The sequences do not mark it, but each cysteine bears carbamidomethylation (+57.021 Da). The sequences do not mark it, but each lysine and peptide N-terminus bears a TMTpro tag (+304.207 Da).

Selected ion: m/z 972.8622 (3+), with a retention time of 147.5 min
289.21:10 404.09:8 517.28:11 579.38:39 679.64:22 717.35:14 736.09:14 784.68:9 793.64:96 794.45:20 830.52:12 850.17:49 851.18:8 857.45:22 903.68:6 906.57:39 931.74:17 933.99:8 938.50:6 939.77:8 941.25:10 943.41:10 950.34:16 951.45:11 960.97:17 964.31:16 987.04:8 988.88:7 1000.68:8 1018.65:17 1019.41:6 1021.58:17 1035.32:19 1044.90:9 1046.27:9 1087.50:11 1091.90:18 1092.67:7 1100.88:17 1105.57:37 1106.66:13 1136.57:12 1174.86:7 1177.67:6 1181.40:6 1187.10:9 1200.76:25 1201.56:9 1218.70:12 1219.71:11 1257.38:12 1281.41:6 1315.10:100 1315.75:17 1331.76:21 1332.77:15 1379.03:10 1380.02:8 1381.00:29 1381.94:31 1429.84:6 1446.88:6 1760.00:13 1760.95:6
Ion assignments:
ion	m/z
y3	289.21
y4	404.09
y5	517.28
b9^2+	579.38
b11^2+	679.64
y7	717.35
b12^2+	736.09
b13-H2O^2+	784.68
b13^2+	793.64
y8	830.52
b14^2+	850.17
b15^2+	906.57
y9	931.74
b16-H2O^2+	941.25
b16^2+	950.34
y10-H2O	1000.68
y10	1018.65
b18-H2O^2+	1035.32
b19-H2O^2+	1091.90
b19^2+	1100.88
y11	1105.57
y11 isotope	1106.66
b20^2+	1136.57
y12	1218.70
y12 isotope	1219.71
b22^2+	1257.38
b23^2+	1315.10
y13	1331.76
y13 isotope	1332.77
y14-NH3	1429.84
y14	1446.88
y17	1760.00
y17 isotope	1760.95
Candidate peptides:
1. GGLRPGSLDAEIDLLSSTLAELN(+0.98)GGR: near certain, 98%
PTMs: deamidation on N23
Molecular formula: C118[13C]7H211N33[15N]2O44
Precursor mass error: +4.2 ppm
Explained intensity: 66%
Bond coverage: 14 of 25
Protein: Thyroid receptor-interacting protein 6 (TRIP6, Q15654)
Location: 86-111
Observed mass: 2915.565 Da

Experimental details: The sample was obtained from Homo sapiens. Conditions of this sample: strain: HEK293A; material: cells; extract: streptavidin pulldown of biotinylated proteins; multiplexed conditions: Galphaq(Q209L)-TurboID, Galphaq(wild type)-TurboID, TurboID-CaaX control. Digestion was done with trypsin. The instrument in this experiment was Orbitrap Fusion; ions were fragmented by CID. The fragment scans are low resolution (about ±0.5 m/z).